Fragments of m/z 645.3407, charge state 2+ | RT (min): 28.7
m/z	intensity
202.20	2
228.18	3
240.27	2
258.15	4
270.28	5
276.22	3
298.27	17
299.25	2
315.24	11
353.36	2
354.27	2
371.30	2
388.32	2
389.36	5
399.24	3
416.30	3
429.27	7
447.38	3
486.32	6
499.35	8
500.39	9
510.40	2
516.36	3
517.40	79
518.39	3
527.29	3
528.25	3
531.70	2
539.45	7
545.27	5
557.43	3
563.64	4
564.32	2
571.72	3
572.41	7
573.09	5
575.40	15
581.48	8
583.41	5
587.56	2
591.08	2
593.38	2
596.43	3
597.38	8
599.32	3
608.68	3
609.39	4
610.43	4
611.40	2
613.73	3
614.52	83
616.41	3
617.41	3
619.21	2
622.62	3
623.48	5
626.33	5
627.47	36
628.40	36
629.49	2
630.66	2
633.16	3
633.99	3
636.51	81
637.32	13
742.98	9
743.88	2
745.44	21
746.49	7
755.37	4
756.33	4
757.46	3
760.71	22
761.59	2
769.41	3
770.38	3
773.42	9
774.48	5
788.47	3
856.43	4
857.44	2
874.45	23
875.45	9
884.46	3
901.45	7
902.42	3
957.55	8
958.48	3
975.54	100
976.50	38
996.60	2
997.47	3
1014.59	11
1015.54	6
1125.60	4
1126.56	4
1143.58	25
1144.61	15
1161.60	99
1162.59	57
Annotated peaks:
m/z 276.22: y(2)
m/z 389.36: y(3)
m/z 517.40: y(4)
m/z 745.44: y(6)
m/z 874.45: y(7)
m/z 975.54: y(8)
m/z 1161.60: y(9)
m/z 315.24: b(2)
m/z 416.30: b(3)
m/z 545.27: b(4)
m/z 773.42: b(6)
m/z 901.45: b(7)
m/z 1014.59: b(8)
m/z 1143.58: b(9)
m/z 258.15: y(2)-H2O
m/z 371.30: y(3)-H2O
m/z 499.35: y(4)-H2O
m/z 500.39: y(4)-NH3
m/z 856.43: y(7)-H2O
m/z 957.55: y(8)-H2O
m/z 298.27: b(2)-NH3
m/z 399.24: b(3)-NH3
m/z 527.29: b(4)-H2O
m/z 626.33: b(5)-H2O
m/z 755.37: b(6)-H2O
m/z 884.46: b(7)-NH3
m/z 996.60: b(8)-H2O
m/z 1125.60: b(9)-H2O
m/z 1126.56: b(9)-NH3
m/z 388.32: a(3)
m/z 616.41: a(5)
m/z 636.51: p-H2O²⁺
m/z 518.39: y(4)+i
m/z 746.49: y(6)+i
m/z 774.48: b(6)+i
m/z 875.45: y(7)+i
m/z 902.42: b(7)+i
m/z 976.50: y(8)+i
m/z 1015.54: b(8)+i
m/z 1162.59: y(9)+i
Hits:
1. KWTEVEQLEK, 0.99
Modifications: none
Calculated mass: 1288.6663 Da
Error: +0.4 ppm
Share of listed intensity explained: 63%
Protein: aspartate--tRNA ligase (CHLRE_06g279150v5, A8J1X8)
Location: 84-93
Protein's organism: Chlamydomonas reinhardtii
Order not shown by the fragments: V5-E6

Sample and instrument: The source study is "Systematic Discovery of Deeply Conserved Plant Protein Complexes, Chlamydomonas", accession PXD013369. Derived from Chlamydomonas reinhardtii. Experimental condition: run type: fraction series; material: whole cells; fraction: 50. Digest: trypsin. Ions fragmented via CID. Low-resolution MS/MS; allow 0.5 m/z on fragment masses.